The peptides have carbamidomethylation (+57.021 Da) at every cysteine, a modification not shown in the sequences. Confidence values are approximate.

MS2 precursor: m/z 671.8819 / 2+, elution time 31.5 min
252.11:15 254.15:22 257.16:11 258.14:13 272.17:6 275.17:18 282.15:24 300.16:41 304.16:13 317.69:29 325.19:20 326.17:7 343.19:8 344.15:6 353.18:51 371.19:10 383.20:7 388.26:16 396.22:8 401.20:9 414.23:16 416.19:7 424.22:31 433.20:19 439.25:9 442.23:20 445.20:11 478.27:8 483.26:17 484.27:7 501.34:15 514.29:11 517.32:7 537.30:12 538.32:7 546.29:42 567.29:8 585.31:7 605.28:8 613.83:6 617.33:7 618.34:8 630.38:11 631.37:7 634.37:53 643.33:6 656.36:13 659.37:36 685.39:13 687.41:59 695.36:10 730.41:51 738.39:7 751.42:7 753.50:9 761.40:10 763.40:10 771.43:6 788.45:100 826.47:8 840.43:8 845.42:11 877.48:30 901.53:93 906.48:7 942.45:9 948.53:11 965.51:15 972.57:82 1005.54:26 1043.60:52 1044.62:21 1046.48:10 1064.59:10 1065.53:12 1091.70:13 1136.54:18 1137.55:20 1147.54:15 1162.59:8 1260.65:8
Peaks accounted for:
y2-H2O	257.16
y2-NH3	258.14
y2	275.17
b3-H2O	282.15
b3	300.16
b4-H2O	353.18
b4	371.19
y3	388.26
internal LTGE	401.20
a5	414.23
b5-H2O	424.22
b5	442.23
y4	501.34
b6-H2O	537.30
y5	630.38
b7	656.36
y6	687.41
y7-NH3	771.43
y7	788.45
y8	901.53
y9	972.57
y10	1043.60
Putative IDs: {"EGLAALTGELLQK": "firm, 99%"}
Modified residues: none
Matched intensity: 46%
Bonds covered: 9 of 12
Observed mass: 1341.749 Da

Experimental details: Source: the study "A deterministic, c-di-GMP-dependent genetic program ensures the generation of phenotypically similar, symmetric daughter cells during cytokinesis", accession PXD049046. The sample derives from Myxococcus xanthus. Recorded for this sample: material: cells; treatment: biotin 100 µM and cephalexin 35 µg/ml; time: 4 h; medium: 1% CTT liquid medium; extract: streptavidin enrichment of biotinylated proteins, on-bead tryptic digest. Protein cleavage by trypsin. Note that the data were acquired on Orbitrap Exploris 480 with HCD fragmentation.